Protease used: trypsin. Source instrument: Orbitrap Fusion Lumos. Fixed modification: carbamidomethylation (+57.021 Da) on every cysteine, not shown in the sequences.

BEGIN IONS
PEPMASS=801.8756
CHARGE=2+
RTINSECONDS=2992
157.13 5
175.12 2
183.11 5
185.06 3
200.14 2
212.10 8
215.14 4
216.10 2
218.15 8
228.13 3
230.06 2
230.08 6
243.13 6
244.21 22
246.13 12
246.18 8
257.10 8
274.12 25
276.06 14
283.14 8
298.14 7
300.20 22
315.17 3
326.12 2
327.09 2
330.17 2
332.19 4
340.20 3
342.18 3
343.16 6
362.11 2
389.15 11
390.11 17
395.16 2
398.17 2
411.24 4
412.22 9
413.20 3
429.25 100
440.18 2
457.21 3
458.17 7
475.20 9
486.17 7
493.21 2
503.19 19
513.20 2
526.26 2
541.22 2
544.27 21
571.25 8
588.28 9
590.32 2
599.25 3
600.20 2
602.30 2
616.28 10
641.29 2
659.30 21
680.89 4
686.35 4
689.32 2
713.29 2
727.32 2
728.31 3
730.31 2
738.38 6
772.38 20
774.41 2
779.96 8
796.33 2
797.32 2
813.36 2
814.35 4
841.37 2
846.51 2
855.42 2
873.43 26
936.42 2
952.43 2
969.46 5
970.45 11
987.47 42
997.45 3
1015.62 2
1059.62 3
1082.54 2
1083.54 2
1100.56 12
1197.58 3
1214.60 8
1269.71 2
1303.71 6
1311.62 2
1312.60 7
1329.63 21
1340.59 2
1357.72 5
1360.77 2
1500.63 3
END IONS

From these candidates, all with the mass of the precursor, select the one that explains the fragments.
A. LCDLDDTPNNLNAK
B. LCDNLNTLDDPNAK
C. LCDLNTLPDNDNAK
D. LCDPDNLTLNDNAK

The answer is B.

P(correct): 0.99
Annotation:
429.25: y4
987.47: y9
873.43: y8
274.12: b2
544.27: y5
659.30: y6
1329.63: y12
772.38: y7
503.19: b4
390.11: internal CDN
276.06: internal CD
1100.56: y10
246.13: a2
970.45: y9-NH3
389.15: b3
616.28: b5
412.22: y4-NH3
475.20: a4
588.28: a5
1214.60: y11
283.14: internal PNA
218.15: y2
212.10: internal PN
1312.60: y12-NH3
486.17: b4-NH3
343.16: internal DNL
230.08: internal DN
969.46: y9-H2O
332.19: y3
215.14: internal TL
411.24: y4-H2O
814.35: b7-NH3
228.13: internal NL
315.17: y3-NH3
599.25: b5-NH3
1197.58: y11-NH3
855.42: y8-H2O
713.29: b6-NH3
200.14: y2-H2O
216.10: internal NT
641.29: y6-H2O
1311.62: y12-H2O
1083.54: y10-NH3
730.31: b6
330.17: internal TLD
398.17: internal DPNA
813.36: b7-H2O
526.26: y5-H2O
1082.54: y10-H2O